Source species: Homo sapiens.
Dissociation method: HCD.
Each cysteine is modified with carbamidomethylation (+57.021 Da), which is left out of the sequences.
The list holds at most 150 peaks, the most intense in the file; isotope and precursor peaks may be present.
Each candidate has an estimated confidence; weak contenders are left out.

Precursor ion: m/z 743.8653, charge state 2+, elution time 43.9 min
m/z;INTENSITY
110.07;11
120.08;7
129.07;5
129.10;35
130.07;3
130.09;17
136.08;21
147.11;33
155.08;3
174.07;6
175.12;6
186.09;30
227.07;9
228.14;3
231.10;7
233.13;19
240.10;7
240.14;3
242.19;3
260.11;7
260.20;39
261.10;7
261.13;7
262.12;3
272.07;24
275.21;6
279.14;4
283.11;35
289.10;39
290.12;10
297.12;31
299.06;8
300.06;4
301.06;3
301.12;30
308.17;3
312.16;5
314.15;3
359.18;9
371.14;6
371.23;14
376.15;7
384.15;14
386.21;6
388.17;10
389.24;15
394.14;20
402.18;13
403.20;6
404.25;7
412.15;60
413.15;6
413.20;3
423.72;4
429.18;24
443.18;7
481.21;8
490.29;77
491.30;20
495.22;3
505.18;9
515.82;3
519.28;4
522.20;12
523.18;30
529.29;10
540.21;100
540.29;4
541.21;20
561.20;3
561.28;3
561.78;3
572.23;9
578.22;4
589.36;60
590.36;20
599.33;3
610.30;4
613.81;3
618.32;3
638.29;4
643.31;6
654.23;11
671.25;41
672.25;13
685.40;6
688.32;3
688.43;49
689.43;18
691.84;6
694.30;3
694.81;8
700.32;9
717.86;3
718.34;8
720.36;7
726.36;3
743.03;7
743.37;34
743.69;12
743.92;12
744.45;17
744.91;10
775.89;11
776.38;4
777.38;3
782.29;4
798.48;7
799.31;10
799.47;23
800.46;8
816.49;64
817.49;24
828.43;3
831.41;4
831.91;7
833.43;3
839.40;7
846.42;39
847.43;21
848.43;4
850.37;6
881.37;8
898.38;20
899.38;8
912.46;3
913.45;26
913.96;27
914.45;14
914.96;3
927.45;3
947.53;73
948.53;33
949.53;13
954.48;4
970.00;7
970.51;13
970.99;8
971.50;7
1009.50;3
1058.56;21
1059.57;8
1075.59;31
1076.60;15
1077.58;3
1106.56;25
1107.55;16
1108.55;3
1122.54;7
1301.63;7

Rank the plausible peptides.
[-17.0265]-QDGQQMQVVTELK
Probability correct: 0.99

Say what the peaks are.
540.21 b5
490.29 y4
947.53 y8
816.49 y7
589.36 y5
412.15 b4
688.43 y6
671.25 b6
260.20 y2
129.10 y1-18
948.53 y8 iso1
147.11 y1
1075.59 y9
301.12 internal DGQ
186.09 internal GQ
523.18 b5-17
429.18 internal DGQQ
817.49 y7 iso1
799.47 y7-17
1058.56 y9-17
394.14 b4-18
491.30 y4 iso1
541.21 b5 iso1
590.36 y5 iso1
898.38 b8
689.43 y6 iso1
130.09 y1-17
389.24 y3
1076.60 y9 iso1
371.23 y3-18
384.15 a4
672.25 b6 iso1
949.53 y8 iso2
522.20 b5-18
654.23 b6-17
529.29 y9-18^2
799.31 b7
388.17 internal QQM
227.07 b2
359.18 internal MQV
899.38 b8 iso1
231.10 internal TE
798.48 y7-18
260.11 internal QM
413.15 b4 iso1
782.29 b7-17
242.19 y2-18
228.14 internal QV
314.15 internal GQQ

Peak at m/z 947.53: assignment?
m/z 947.53 is labelled y8, which refers to the last 8 residues (MQVVTELK), charge 1+.

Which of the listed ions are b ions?
b2, b4, b5, b6, b7 and b8.

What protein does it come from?
Homeobox protein PKNOX1 (PKNOX1, P55347), residues 13 to 25.

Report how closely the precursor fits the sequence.
With a calculated m/z of 743.8639, the error comes to +1.8 ppm.